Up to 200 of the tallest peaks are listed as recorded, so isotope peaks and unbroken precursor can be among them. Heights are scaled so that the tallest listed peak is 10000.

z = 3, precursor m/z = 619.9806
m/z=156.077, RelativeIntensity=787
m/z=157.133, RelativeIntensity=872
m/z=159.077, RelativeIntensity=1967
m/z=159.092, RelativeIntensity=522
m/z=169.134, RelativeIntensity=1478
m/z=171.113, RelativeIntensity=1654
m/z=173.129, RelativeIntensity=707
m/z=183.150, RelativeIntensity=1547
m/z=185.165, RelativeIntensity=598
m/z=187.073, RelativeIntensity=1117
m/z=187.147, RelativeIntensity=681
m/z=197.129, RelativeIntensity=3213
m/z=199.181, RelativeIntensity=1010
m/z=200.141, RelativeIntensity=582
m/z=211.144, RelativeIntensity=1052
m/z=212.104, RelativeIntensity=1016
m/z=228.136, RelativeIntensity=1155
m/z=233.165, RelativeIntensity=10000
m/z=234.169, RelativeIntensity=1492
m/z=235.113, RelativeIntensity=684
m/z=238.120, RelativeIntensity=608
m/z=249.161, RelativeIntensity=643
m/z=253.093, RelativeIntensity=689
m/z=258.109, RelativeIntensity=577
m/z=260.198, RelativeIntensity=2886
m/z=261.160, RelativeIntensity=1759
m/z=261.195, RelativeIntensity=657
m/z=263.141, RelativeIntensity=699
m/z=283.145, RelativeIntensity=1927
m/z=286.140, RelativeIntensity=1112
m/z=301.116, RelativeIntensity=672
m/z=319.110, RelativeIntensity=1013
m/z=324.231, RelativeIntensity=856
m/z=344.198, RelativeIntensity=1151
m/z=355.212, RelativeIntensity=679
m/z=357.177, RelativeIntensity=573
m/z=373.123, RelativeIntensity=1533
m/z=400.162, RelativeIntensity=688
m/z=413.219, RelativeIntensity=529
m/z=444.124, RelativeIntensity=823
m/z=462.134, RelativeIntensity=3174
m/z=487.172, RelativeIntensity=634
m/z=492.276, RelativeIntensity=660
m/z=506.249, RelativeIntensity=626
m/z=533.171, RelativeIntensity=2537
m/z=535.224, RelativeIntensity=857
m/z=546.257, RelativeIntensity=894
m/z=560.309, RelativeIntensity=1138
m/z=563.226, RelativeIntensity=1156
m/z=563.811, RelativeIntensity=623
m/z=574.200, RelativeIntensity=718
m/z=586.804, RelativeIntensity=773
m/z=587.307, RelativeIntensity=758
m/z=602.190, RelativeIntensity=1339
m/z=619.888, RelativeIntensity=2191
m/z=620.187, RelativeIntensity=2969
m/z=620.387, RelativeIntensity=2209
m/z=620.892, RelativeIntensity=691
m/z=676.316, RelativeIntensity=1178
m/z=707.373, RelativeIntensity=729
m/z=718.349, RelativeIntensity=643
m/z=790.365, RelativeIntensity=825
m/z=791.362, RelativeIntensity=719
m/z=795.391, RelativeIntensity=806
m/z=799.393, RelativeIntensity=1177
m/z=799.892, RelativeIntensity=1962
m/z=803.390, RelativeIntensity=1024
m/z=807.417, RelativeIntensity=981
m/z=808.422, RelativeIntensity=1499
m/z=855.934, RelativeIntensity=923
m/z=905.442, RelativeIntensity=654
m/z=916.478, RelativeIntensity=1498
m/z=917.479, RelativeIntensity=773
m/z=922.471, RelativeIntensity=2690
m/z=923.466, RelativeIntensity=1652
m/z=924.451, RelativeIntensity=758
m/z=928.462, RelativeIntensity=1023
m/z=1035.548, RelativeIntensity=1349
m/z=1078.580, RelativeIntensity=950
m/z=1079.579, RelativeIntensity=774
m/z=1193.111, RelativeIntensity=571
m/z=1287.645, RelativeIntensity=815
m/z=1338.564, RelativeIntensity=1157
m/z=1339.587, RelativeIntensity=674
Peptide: FIYFDHINTFGQDIK (0.99)
Modifications: none
Elemental formula: C89H124N20O24
Precursor mass error: +5.5 ppm
Intensity explained: 34%
Backbone bonds with an ion: 10 of 14
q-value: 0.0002
Neutral mass: 1856.920 Da
Fragment ions:
y2	260.20
y5	560.31
y6	707.37
y7	808.42
y8	922.47
y9	1035.55
y10^2	586.80
y11	1287.65
y13^2	799.39
y14^2	855.93
b2	261.16
y8-17	905.44
a2	233.17
internal-GQD	301.12
internal-QDI	357.18
internal-FDH	400.16
internal-YFDH	563.23
a2 M+1	234.17
y10^2 M+1	587.31
y13^2 M+1	799.89
y8 M+1	923.47

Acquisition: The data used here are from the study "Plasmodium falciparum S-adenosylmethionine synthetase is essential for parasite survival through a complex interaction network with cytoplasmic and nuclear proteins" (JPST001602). Digested with trypsin. Tandem mass spectra were obtained by HCD.